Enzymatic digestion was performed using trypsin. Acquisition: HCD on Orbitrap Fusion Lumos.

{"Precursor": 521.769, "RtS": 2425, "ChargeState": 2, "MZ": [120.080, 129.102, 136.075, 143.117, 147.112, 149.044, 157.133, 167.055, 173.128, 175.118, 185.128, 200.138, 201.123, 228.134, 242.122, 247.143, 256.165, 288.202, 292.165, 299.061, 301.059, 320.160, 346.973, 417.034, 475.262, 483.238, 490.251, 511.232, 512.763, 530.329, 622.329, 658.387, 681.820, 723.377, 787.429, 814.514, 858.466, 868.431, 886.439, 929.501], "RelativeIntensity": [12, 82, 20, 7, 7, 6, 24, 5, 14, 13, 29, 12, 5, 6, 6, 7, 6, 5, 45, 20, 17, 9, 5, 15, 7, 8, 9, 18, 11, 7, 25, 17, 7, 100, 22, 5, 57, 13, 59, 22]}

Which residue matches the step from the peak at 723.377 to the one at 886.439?
The difference is 163.062, which corresponds to tyrosine (Y), residue mass 163.063.

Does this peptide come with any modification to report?
Yes, the peptide carries carbamidomethylation on the N-terminus.

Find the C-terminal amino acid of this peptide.
That is arginine (R).

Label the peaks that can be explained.
175.12 (y1), 475.26 (y4), 622.33 (y5), 723.38 (y6), 886.44 (y7), 320.16 (b2), 129.10 (a1), 292.17 (a2), 512.76 (p-H2O++), 120.08 (F immonium), 136.08 (Y immonium)

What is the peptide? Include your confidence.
{"(+57.02)-VYTFNSVR": "highly likely, 85%", "something unlisted": "less likely, 15%"}